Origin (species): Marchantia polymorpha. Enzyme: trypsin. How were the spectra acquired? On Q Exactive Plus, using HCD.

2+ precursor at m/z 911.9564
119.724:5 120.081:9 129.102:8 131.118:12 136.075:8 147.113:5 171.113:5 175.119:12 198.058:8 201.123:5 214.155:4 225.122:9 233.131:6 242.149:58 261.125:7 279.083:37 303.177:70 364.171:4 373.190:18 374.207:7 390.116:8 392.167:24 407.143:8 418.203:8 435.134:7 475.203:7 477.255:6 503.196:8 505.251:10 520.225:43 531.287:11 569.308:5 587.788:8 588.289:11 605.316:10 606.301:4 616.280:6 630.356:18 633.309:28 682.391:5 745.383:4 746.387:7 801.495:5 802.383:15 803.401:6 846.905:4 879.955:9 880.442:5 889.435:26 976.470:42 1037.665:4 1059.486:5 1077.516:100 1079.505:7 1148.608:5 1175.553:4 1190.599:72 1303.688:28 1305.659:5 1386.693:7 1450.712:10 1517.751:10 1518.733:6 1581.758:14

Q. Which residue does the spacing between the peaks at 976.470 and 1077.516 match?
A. Gap 101.046: threonine (T), residue mass 101.048.

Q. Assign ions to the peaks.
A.
mz,ion
175.119,y1+
214.155,a2+
225.122,b2-NH3+
233.131,internal M(ox)I-CO
242.149,b2+
261.125,internal M(ox)I
279.083,internal MM(ox)
303.177,y2+
373.190,b3+
392.167,internal MM(ox)I
407.143,internal QMM(ox)
418.203,y3+
503.196,b4-NH3+
505.251,internal MM(ox)II
520.225,b4+
531.287,y4+
569.308,b5-CH4SO+
605.316,a5+
616.280,b5-NH3+
630.356,y5+
633.309,b5+
682.391,b6-CH4SO+
745.383,y6+
746.387,b6+
846.905,y15-NH3++
879.955,precursor-CH4SO++
889.435,y8+
976.470,y9+
1077.516,y10+
1190.599,y11+
1303.688,y12+
1450.712,y13+
1517.751,y14-CH4SO+
1581.758,y14+

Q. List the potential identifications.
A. IQMM(ox)IITSSGDVLDQR
Confidence: 0.99